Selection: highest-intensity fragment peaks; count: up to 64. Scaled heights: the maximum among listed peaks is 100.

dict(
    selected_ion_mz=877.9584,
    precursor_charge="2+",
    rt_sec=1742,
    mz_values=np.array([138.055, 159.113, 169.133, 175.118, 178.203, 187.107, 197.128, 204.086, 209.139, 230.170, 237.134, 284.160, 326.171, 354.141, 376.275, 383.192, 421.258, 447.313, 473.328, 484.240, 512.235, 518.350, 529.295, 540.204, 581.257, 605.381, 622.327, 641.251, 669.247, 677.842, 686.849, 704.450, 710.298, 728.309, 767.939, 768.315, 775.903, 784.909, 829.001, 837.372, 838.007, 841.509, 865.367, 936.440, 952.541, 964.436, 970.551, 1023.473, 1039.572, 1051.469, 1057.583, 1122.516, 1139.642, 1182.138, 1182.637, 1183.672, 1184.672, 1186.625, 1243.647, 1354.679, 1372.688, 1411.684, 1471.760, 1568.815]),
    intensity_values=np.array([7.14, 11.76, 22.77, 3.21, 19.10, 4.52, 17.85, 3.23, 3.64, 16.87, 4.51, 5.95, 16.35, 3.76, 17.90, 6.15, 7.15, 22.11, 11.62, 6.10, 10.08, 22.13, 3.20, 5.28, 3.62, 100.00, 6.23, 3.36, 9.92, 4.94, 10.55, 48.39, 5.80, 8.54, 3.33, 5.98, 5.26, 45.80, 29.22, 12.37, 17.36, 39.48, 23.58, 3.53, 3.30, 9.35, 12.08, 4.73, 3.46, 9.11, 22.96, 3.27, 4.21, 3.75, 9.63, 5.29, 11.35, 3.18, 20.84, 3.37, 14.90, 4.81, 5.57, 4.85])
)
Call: SVPVEGESEHVSAAK[TMT6plex] [confident]
PTMs: a TMT 6/10/11-plex tag on K15; Formula: C72[13C]4H124N19[15N]O27; Theoretical neutral mass: 1753.9049 Da; Error: -1.5 ppm; Matched intensity: 70%; Cleavages seen: 13 of 14; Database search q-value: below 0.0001; Protein match: General vesicular transport factor p115 (Uso1, Q9Z1Z0); Order taken from the database: S1-V2
Explained peaks: a2+ at 159.113 | internal VP-CO at 169.133 | b2+ at 187.107 | internal VP at 197.128 | internal HV-CO at 209.139 | tag ion at 230.170 | internal HV at 237.134 | b3+ at 284.160 | internal PVE at 326.171 | internal SEH at 354.141 | y1+ at 376.275 | internal PVEG at 383.192 | y2+ at 447.313 | internal PVEGE at 512.235 | y3+ at 518.350 | y8++ at 529.295 | y4+ at 605.381 | y10++ at 622.327 | y11-H2O++ at 677.842 | y11++ at 686.849 | y5+ at 704.450 | y13-H2O++ at 775.903 | y13++ at 784.909 | y6+ at 841.509 | y7-H2O+ at 952.541 | y7+ at 970.551 | a10+ at 1023.473 | y8-H2O+ at 1039.572 | b10+ at 1051.469 | y8+ at 1057.583 | y9+ at 1186.625 | y10+ at 1243.647 | y11-H2O+ at 1354.679 | y11+ at 1372.688 | y12+ at 1471.760 | y13+ at 1568.815

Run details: Derived from Mus musculus. The protease here was trypsin. Run on Orbitrap Fusion Lumos, fragmented with HCD.